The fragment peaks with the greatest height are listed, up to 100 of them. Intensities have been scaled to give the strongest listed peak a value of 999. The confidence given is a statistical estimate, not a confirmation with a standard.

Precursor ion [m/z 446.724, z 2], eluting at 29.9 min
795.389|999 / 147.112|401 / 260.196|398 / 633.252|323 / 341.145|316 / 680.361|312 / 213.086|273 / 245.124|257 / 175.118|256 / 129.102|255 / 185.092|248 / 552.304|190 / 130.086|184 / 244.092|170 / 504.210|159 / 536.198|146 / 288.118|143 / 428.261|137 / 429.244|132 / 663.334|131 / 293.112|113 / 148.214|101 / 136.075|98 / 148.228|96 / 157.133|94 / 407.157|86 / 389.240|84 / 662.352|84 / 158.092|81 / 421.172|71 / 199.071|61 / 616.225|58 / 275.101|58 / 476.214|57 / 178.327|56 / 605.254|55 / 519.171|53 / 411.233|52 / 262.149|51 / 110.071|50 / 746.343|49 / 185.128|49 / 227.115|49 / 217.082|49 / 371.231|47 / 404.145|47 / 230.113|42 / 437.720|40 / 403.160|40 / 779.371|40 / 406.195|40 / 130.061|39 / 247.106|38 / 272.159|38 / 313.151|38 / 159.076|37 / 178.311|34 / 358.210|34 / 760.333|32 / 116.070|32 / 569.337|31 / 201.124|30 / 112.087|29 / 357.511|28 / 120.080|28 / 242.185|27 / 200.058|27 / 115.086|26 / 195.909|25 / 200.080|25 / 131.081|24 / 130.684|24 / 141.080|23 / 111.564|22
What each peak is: y1 +K (147.112); y2 +I (260.196); y3 +E (389.240); y4 +Y (552.304); y5 +Q (680.361); y6 +D (795.389); b2 +PD (213.086); b3 +Q (341.145); b4 +Y (504.210); b5 +E (633.252); b6 +I (746.343); y1-H2O (129.102); y1-NH3 (130.086); y2-H2O (242.185); y3-H2O (371.231); y5-H2O (662.352); y5-NH3 (663.334); b5-NH3 (616.225); a2 (185.092); a3 (313.151); a4 (476.214); a5 (605.254); prec-H2O(2+) (437.720); int. DQ (244.092); int. YE-H2O (275.101); int. YE (293.112); int. QYE-H2O (403.160); int. YEI (406.195); int. DQY (407.157); int. QYE (421.172); int. DQYE (536.198); immonium Y (136.075)
Peptide candidates:
1) PDQYEIK (0.99)
Formula: C40H61N9O14 | Share of listed intensity explained: 69% | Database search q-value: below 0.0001 | Measured neutral mass: 891.433 Da

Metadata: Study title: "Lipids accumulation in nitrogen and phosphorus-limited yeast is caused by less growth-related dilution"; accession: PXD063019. The study's record names Yarrowia lipolytica and Rhodotorula toruloides. The sample: strain: IFO0880; material: cells; method: label-free data-dependent acquisition, Orbitrap Fusion Lumos. Protein digestion was performed with trypsin. Fragmentation: HCD.